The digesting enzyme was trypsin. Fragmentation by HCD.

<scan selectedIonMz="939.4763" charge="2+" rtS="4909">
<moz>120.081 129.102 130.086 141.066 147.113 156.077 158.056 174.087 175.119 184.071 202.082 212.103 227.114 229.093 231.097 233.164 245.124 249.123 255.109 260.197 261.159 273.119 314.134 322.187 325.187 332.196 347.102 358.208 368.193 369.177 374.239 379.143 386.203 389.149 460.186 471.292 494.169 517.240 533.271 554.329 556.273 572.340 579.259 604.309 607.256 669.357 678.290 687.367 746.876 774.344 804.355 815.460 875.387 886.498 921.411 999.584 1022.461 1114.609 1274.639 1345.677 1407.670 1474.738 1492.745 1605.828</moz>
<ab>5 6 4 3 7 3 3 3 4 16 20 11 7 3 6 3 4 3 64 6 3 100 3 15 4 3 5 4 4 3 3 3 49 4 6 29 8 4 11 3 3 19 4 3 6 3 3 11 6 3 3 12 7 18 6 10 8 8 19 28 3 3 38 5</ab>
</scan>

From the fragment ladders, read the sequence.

With a charge of 2+, the precursor at m/z 939.4763 amounts to 1876.938 Da as a neutral molecule.

The y series goes from the C-terminus, and its starting value is water plus a proton (19.018):
y1 147.113: +128.095 = K
y2 260.197: +113.084 = L/I
y3 374.239: +114.042 = N
y4 471.292: +97.053 = P
y5 572.340: +101.048 = T
y6 687.367: +115.027 = D
y7 815.460: +128.093 = K
y8 886.498: +71.038 = A
y9 999.584: +113.086 = L/I
y10 1114.609: +115.025 = D
y11 1274.639: +160.030 = C(+57.02)
y12 1345.677: +71.038 = A
y13 1492.745: +147.068 = F
y14 1605.828: +113.083 = L/I
Whole peptide (MH+) minus the last y ion: 272.12 = an unassigned stretch

The b ions, taken from the N-terminus, build up from a proton (1.007):
b2 202.082: +201.075 = a gap consistent with N + S
b3 273.119: +71.037 = A
b4 386.203: +113.084 = L/I
b5 533.271: +147.068 = F
b6 604.309: +71.038 = A

So far the sequence reads <201.075>ALFAC(cam)DLAKDTPNLK, with masses in place of the unread parts. L stands for leucine or isoleucine, which have the same mass.

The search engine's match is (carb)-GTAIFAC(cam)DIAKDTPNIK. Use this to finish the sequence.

Gap 201.075 -> (carb)-GT (201.075)
Total: 1876.935 Da calculated, 1876.938 Da from the precursor.

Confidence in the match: almost certain
Fragment ions:
immonium F: 120.081
y1-H2O: 129.102
y1-NH3: 130.086
y1: 147.113
a2: 174.087
b2-H2O: 184.071
b2: 202.082
int(PN): 212.103
int(IF-CO): 233.164
a3: 245.124
b3-H2O: 255.109
y2: 260.197
int(IF): 261.159
b3: 273.119
int(DTP): 314.134
int(PNI): 325.187
int(AIF): 332.196
int(AC(cam)D): 347.102
a4: 358.208
b4-H2O: 368.193
y3: 374.239
int(FAC(cam)): 379.143
b4: 386.203
int(C(cam)DI): 389.149
int(AC(cam)DI): 460.186
y4: 471.292
int(FAC(cam)D): 494.169
b5: 533.271
y5-H2O: 554.329
y5: 572.340
b6: 604.309
y6-H2O: 669.357
y6: 687.367
y13^2: 746.876
y7: 815.460
y8: 886.498
y9: 999.584
y10: 1114.609
y11: 1274.639
y12: 1345.677
y13-H2O: 1474.738
y13: 1492.745
y14: 1605.828